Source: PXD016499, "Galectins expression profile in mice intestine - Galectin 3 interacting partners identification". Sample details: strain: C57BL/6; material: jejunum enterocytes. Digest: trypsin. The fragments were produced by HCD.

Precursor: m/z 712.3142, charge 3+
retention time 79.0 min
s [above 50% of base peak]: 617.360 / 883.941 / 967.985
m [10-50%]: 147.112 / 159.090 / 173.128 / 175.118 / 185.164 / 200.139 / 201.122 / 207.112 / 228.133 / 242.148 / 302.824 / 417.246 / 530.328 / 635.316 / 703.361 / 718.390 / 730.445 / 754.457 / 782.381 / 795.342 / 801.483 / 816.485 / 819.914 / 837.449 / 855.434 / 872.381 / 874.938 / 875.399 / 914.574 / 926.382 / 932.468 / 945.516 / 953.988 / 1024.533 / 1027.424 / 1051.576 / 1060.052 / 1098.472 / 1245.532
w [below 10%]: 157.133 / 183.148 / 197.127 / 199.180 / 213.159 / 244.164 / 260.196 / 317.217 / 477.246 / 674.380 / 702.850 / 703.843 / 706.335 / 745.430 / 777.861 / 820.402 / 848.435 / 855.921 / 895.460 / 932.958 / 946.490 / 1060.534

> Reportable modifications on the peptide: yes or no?
Yes: carbamidomethylation on C13 and carbamidomethylation on C16.

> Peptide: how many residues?
Residue count: 19.

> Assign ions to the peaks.
y1 +K 147.112, y2 +L 260.196, y3 +G 317.217, y4 +C(+57.02) 477.246, y6 +SA 635.316, y7 +C(+57.02) 795.342, y8 +M 926.382, y9 +T 1027.424, y10 +A 1098.472, y11 +F 1245.532, b2 +NI 228.133, b8-H2O 872.381, a2 200.139

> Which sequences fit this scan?
NIEMESSVFATMC(+57.02)SAC(+57.02)GLK (confidence 0.99)
Another precursor seems to contribute: LVTFLQHQQREEEAGPALALSLIER (4+, m/z 712.89): y1 175.118, b2 213.159, y3 417.246, y4 530.328, y5 617.360, y6 730.445, y7 801.483